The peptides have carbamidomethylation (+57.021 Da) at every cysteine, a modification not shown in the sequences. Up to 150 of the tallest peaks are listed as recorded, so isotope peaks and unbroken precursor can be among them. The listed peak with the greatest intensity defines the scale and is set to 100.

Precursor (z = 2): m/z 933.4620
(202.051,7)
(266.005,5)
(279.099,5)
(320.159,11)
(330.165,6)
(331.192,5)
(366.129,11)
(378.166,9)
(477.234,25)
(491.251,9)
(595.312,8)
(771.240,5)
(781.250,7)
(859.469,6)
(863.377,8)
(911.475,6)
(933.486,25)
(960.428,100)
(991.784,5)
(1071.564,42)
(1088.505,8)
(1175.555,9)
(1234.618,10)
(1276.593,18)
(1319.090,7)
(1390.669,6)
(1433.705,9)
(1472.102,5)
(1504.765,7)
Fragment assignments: internal YD (279.10), internal DIT (330.17), y2 (366.13), internal VYD (378.17), b4 (477.23), internal VYDI (491.25), internal PPGTIE (595.31), y7 (863.38), y8 (960.43), y10 (1175.56), y11 (1276.59)
Best hit: VVYDITSKPPGTIEW[Dioxidation]E, low
Measured neutral mass: 1864.909 Da

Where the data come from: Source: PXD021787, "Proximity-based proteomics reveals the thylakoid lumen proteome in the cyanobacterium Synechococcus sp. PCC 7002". The study's record names Synechococcus sp. and Picosynechococcus sp. PCC 7002. Sample details: strain: PCC 7002; material: cells; medium: A+ medium, 37 °C, continuous light; treatment: biotin-phenol 2.5 mM 30 min then H2O2 10 mM 1 min (APEX2 labelling); extract: streptavidin enrichment of biotinylated proteins, on-bead trypsin digest. Digestion enzyme: trypsin. Recorded on Q Exactive HF-X. Processing: isotope clusters collapsed and converted to charge 1; other peaks left as measured.